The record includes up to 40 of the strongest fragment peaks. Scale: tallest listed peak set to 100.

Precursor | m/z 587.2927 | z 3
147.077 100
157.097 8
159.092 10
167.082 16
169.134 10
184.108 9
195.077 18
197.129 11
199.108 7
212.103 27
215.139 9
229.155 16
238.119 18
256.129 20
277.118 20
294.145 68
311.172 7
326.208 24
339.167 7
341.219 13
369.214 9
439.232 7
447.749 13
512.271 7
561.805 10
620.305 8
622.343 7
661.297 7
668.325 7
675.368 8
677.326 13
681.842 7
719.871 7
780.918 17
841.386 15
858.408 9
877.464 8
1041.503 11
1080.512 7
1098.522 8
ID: NPTLDHYKEPSAIFQ
P(correct): 90%
Elemental formula: C80H118N20O25
Mass error: -0.8 ppm
Intensity explained: 62%
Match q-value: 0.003
Protein match: Integrin alpha-E (Itgae, Q60677)
Position in protein: 793-807
Neutral mass: 1758.856 Da
Order taken from the database: N1-P2, T3-Y7, K8-E9, P10-A12
Peak labels:
mz,ion
147.077,y1 +Q
294.145,y2 +F
212.103,b2 +NP
841.386,b7
1098.522,b9 +KE
677.326,b12²⁺ +PSA
277.118,y2-NH3
195.077,b2-NH3
661.297,b6-NH3
1080.512,b9-H2O
668.325,b12-H2O²⁺
184.108,a2
197.129,internal-TL-H2O
199.108,internal-PT
215.139,internal-TL
238.119,internal-PSA-H2O
256.129,internal-PSA
369.214,internal-PSAI

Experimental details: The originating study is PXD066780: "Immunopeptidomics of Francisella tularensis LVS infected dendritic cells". The study identifies MHC class II peptides from Francisella tularensis presented by mouse bone marrow-derived dendritic cells infected with the LVS strain or its dsbA deletion mutant, with lipopolysaccharide-stimulated uninfected cells as controls. It also compares the proteomes of in vitro cultured LVS and LVS dsbA mutant bacteria by label-free quantitation. These are peptides measured without any protease digest. The data come from Q Exactive.